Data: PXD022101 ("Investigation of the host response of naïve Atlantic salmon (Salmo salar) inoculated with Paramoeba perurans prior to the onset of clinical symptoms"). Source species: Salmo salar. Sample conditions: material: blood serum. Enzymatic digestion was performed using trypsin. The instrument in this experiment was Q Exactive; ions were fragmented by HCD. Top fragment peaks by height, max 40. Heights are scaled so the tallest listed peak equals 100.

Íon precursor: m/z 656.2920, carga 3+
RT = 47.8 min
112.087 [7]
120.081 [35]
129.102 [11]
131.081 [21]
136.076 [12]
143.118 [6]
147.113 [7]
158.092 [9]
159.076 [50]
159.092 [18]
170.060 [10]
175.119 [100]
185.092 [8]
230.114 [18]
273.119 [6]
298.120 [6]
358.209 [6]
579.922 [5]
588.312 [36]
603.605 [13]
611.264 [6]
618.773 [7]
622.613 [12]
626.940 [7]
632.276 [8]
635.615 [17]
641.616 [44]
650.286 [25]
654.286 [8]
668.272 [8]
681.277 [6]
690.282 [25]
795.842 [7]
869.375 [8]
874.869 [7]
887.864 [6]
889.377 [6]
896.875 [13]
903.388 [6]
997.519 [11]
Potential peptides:
#1 TGAFSTTWIGGFDAVQDR + a calcium ion in place of two protons (+37.947 Da) (site open) (40%)
Neutral mass: 1965.854 Da
Peak labels: 112.087 = Imm-R-NH3, 120.081 = Imm-F, 131.081 = a2, 158.092 = y1-NH3, 159.076 = b2, 159.092 = Imm-W, 175.119 = y1, 230.114 = b3, 273.119 = y2-NH3, 579.922 = y15+++, 588.312 = y5, 603.605 = y16+++, 622.613 = y17+++, 650.286 = parent-H2O+++, 795.842 = y14++, 869.375 = y15++